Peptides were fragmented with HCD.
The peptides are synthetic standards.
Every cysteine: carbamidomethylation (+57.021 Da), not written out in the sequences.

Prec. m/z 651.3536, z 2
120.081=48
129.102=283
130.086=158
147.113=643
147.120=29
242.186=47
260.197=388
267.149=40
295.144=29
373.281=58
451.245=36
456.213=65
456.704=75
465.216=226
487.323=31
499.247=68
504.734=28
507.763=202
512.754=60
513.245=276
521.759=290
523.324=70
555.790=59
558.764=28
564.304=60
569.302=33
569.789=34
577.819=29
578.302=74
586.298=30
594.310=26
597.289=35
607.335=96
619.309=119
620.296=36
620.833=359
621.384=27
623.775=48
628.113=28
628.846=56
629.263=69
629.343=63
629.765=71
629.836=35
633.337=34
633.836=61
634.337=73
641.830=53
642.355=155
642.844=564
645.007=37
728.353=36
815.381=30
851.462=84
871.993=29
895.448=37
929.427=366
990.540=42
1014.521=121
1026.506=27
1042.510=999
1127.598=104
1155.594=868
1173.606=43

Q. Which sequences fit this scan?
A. FFRYNSNLIK (prob. 99%)

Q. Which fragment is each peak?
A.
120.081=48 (imm F)
129.102=283 (y1-H2O)
130.086=158 (y1-NH3)
147.113=643 (y1)
147.120=29 (?)
242.186=47 (y2-H2O)
260.197=388 (y2)
267.149=40 (a2)
295.144=29 (b2)
373.281=58 (y3)
451.245=36 (b3)
456.213=65 (b7-H2O++)
456.704=75 (b7-NH3++)
465.216=226 (b7++)
487.323=31 (y4)
499.247=68 (?)
504.734=28 (?)
507.763=202 (?)
512.754=60 (b8-H2O++)
513.245=276 (b8-NH3++)
521.759=290 (b8++)
523.324=70 (?)
555.790=59 (?)
558.764=28 (?)
564.304=60 (?)
569.302=33 (?)
569.789=34 (b9-NH3++)
577.819=29 (y9++)
578.302=74 (b9++)
586.298=30 (?)
594.310=26 (?)
597.289=35 (?)
607.335=96 (?)
619.309=119 (?)
620.296=36 (?)
620.833=359 (?)
621.384=27 (?)
623.775=48 (?)
628.113=28 (?)
628.846=56 (?)
629.263=69 (?)
629.343=63 (?)
629.765=71 (?)
629.836=35 (?)
633.337=34 (?)
633.836=61 (?)
634.337=73 (?)
641.830=53 (?)
642.355=155 (parent-H2O++)
642.844=564 (parent-NH3++)
645.007=37 (?)
728.353=36 (b5)
815.381=30 (b6)
851.462=84 (y7)
871.993=29 (?)
895.448=37 (?)
929.427=366 (b7)
990.540=42 (y8-NH3)
1014.521=121 (a8)
1026.506=27 (?)
1042.510=999 (b8)
1127.598=104 (a9)
1155.594=868 (b9)
1173.606=43 (?)